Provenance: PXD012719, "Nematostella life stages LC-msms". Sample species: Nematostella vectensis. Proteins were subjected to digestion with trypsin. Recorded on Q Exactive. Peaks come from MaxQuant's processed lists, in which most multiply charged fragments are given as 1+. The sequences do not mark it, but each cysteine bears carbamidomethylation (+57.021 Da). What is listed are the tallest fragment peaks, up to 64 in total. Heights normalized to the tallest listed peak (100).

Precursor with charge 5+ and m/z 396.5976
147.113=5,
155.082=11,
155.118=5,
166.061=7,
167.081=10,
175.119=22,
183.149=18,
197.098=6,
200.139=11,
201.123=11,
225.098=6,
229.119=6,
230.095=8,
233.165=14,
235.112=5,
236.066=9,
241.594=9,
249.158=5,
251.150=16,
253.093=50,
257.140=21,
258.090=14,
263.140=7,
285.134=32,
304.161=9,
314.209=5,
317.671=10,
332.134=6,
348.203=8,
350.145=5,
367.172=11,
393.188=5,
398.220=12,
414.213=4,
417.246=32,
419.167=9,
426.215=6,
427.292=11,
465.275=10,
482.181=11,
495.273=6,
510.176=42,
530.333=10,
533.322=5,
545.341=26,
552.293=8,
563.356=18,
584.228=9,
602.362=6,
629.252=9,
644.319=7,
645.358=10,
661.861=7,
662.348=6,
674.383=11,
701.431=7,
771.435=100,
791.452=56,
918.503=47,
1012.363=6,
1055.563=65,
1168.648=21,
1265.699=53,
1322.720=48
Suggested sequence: DHPCFGPIHFPEKLER, 0.99
Molecular formula: C90H131N25O24S; Calculated mass: 1977.9520 Da; Explained intensity: 66%; Cleavages seen: 14 of 15; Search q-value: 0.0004; Protein's organism: Nematostella vectensis; Precursor neutral mass: 1977.952 Da; Stretches of unproven order: D1-H2
Assigned peaks: y6 (771.435), y8 (1055.563), y10 (1265.699), b2 (253.093), y11 (1322.720), y7 (918.503), b4 (510.176), internal-HF (285.134), y3 (417.246), y4 (545.341), y1 (175.119), y9 (1168.648), internal-HF-CO (257.140), internal-IH (251.150), internal-PC (258.090), internal-IHF (398.220), internal-GP (155.082), y5 (674.383), a4 (482.181), y2 (304.161), internal-PC-CO (230.095), internal-PIH (348.203), y11^2 (661.861), b3-H2O (332.134), a2 (225.098), internal-PIHF (495.273), precursor-NH3^5 (393.188), b3 (350.145)